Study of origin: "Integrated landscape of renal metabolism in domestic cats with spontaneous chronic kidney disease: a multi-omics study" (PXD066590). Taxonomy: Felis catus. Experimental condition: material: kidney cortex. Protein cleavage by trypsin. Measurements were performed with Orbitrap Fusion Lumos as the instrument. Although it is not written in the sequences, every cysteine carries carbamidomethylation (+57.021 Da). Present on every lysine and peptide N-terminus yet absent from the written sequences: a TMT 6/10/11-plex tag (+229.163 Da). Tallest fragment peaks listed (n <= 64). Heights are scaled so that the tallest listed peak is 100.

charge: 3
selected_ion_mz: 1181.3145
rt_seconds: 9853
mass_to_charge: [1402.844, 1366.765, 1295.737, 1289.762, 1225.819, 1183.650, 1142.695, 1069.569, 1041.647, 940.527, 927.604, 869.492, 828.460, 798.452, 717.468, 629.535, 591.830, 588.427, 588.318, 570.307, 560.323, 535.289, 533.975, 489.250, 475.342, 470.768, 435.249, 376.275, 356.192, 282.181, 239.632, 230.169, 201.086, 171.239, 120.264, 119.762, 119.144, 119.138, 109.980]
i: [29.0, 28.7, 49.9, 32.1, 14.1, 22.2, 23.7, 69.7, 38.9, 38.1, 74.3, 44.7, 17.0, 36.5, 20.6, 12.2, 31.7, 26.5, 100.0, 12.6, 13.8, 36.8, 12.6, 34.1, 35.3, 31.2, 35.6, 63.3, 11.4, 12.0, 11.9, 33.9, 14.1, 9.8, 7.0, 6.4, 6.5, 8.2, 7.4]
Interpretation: DGSVPLAAEILAGGCAGGSQVIFTNPLEIVK (0.99)
Chemical formula: C152[13C]8H263N37[15N]2O48S
Calculated mass: 3540.9268 Da
Error: -1.4 ppm
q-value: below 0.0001
Organism: Felis catus
Measured neutral mass: 3540.922 Da
Labelled peaks: 201.086 = AE internal | 230.169 = tag ion | 282.181 = PLA internal | 376.275 = y1 | 475.342 = y2 | 489.250 = b3 | 560.323 = a4 | 570.307 = b4-H2O | 588.318 = b4 | 588.427 = y3 | 717.468 = y4 | 798.452 = b6 | 869.492 = b7 | 927.604 = y6 | 940.527 = b8 | 1041.647 = y7 | 1069.569 = b9 | 1142.695 = y8 | 1289.762 = y9 | 1295.737 = b11 | 1366.765 = b12 | 1402.844 = y10